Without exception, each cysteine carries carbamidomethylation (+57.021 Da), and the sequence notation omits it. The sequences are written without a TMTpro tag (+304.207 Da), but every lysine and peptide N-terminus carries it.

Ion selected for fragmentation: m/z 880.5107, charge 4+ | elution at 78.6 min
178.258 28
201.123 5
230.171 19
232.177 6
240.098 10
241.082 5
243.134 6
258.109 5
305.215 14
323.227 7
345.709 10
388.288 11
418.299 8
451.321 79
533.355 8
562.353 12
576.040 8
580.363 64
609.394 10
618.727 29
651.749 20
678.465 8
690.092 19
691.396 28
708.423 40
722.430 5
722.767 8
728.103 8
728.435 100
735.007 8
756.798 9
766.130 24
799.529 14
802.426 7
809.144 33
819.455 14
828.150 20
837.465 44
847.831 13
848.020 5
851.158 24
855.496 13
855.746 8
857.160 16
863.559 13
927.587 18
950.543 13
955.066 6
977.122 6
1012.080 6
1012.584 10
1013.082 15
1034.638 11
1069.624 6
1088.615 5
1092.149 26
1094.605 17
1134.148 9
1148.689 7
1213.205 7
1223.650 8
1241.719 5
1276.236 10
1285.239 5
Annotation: 451.321 (y(1)) | 580.363 (y(2)) | 708.423 (y(3)) | 837.465 (y(4)) | 950.543 (y(5)) | 1094.605 (y(7)) | 1223.650 (y(8)) | 678.465 (b(4)++) | 735.007 (b(5)++) | 799.529 (b(6)++) | 533.355 (b(6)+++) | 863.559 (b(7)++) | 576.040 (b(7)+++) | 927.587 (b(8)++) | 618.727 (b(8)+++) | 977.122 (b(9)++) | 651.749 (b(9)+++) | 1034.638 (b(10)++) | 690.092 (b(10)+++) | 1092.149 (b(11)++) | 728.435 (b(11)+++) | 1148.689 (b(12)++) | 766.130 (b(12)+++) | 1213.205 (b(13)++) | 809.144 (b(13)+++) | 1241.719 (b(14)++) | 828.150 (b(14)+++) | 1285.239 (b(15)++) | 857.160 (b(15)+++) | 562.353 (y(2)-H2O) | 691.396 (y(3)-NH3) | 345.709 (y(3)-H2O++) | 819.455 (y(4)-H2O) | 1276.236 (b(15)-H2O++) | 201.123 (int SL) | 240.098 (int EQ-H2O) | 243.134 (int LE) | 258.109 (int EQ) | 305.215 (whole tag)
What it could be: {"SKVKLEQQVDDLEGSLEQEK": "near certain, 99%"}
Molecular formula: C129[13C]28H264N30[15N]8O50
Monoisotopic mass: 3517.9986 Da
Bond coverage: 16 of 19
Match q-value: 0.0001
Protein's organism: Mus musculus
Measured neutral mass: 3518.014 Da
Order not fixed by the main ion series: S1-K4

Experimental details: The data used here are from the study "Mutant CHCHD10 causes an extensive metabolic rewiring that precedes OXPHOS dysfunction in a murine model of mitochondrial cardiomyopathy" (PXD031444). The origin of the sample is Mus musculus. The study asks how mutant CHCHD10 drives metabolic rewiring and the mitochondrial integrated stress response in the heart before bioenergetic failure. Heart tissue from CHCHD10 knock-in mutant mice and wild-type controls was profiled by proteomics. Experimental condition: material: heart. The protein sample was treated with trypsin for digestion. Note that the data were acquired on Orbitrap Fusion Lumos with HCD fragmentation.